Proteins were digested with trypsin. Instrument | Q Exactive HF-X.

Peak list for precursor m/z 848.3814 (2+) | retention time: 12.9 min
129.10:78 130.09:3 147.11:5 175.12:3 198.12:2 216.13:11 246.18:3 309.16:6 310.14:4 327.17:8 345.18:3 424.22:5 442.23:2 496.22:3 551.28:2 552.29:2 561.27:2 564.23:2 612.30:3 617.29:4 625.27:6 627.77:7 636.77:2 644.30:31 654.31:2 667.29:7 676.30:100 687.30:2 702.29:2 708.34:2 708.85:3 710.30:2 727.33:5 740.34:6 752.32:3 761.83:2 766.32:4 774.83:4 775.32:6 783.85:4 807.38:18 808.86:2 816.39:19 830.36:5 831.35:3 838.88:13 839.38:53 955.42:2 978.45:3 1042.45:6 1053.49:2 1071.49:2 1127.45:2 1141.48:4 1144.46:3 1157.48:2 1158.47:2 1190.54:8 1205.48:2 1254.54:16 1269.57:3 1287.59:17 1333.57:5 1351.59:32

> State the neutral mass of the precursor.
From (m/z − 1.00728) × 2 we get 1694.748 Da.

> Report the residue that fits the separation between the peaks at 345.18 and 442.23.
That is a gap of 97.05, so it matches proline (P) (residue mass 97.05).

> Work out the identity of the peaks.
y1-18 129.10
y1-17 130.09
y1 147.11
int. SK-18 198.12
int. SK 216.13
y2 246.18
int. PPD 310.14
b3-18 327.17
b3 345.18
b4-18 424.22
b4 442.23
y4 496.22
y5-64 561.27
int. PPDSSK 612.30
y5 625.27
y11^2 627.77
y12-64^2 644.30
b6 654.31
y12-18^2 667.29
y12^2 676.30
y13-64^2 708.34
y13-64^2 isotope 708.85
y13^2 740.34
b14-18^2 766.32
b14^2 775.32
p-64^2 816.39
p-18^2 839.38
y8 955.42
y9-64 978.45
y9 1042.45
b10-18 1053.49
b10 1071.49
y10 1157.48
y11 1254.54
y12-64 1287.59
y12-18 1333.57
y12 1351.59

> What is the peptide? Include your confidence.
{"ESKPPDSSKDECM[Oxidation]VK": "very high"}

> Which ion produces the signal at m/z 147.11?
The annotation at m/z 147.11 is y1, which stands for the last residue (K), charge 1+.

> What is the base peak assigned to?
The annotation at m/z 676.30 is y12^2, which stands for the last 12 residues (PPDSSKDECMVK), charge 2+.

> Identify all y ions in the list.
y1, y2, y4, y5, y8, y9, y10, y11, y12 and y13.

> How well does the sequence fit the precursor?
Using the theoretical m/z of 848.3818, one obtains an error of -0.5 ppm.